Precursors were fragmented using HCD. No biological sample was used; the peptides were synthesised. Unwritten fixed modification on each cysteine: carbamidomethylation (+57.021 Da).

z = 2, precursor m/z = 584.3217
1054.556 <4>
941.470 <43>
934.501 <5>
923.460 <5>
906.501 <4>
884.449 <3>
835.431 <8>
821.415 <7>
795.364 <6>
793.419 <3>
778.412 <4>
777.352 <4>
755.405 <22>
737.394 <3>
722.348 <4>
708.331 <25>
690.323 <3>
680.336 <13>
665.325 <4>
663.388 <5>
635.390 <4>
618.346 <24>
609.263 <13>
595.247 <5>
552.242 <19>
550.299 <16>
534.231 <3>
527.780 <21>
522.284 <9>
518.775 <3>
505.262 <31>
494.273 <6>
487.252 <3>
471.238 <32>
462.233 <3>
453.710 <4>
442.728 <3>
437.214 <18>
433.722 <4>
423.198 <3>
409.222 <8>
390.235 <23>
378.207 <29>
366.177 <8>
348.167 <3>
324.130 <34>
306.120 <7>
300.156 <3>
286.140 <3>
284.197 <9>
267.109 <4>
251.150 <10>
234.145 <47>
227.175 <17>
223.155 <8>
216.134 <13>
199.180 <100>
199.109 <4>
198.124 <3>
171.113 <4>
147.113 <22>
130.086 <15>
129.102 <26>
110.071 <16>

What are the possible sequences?
LIGEHIDGVSK
Probability: 99%
Next best: n/a

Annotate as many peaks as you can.
147.113 -> y1+ | 234.145 -> y2+ | 390.235 -> y4+ | 505.262 -> y5+ | 618.346 -> y6+ | 755.405 -> y7+ | 378.207 -> y7++ | 884.449 -> y8+ | 442.728 -> y8++ | 941.470 -> y9+ | 471.238 -> y9++ | 1054.556 -> y10+ | 527.780 -> y10++ | 227.175 -> b2+ | 284.197 -> b3+ | 550.299 -> b5+ | 663.388 -> b6+ | 778.412 -> b7+ | 835.431 -> b8+ | 934.501 -> b9+ | 129.102 -> y1-H2O+ | 130.086 -> y1-NH3+ | 216.134 -> y2-H2O+ | 487.252 -> y5-H2O+ | 737.394 -> y7-H2O+ | 433.722 -> y8-H2O++ | 923.460 -> y9-H2O+ | 462.233 -> y9-H2O++ | 518.775 -> y10-H2O++ | 199.180 -> a2+ | 635.390 -> a6+ | 906.501 -> a9+ | 171.113 -> internal IG | 223.155 -> internal HI-CO | 251.150 -> internal HI | 267.109 -> internal EH | 286.140 -> internal IDG | 300.156 -> internal IGE | 306.120 -> internal GEH-H2O | 324.130 -> internal GEH | 366.177 -> internal HID | 423.198 -> internal HIDG | 437.214 -> internal IGEH | 110.071 -> imm H

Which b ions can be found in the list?
b2, b3, b5, b6, b7, b8 and b9.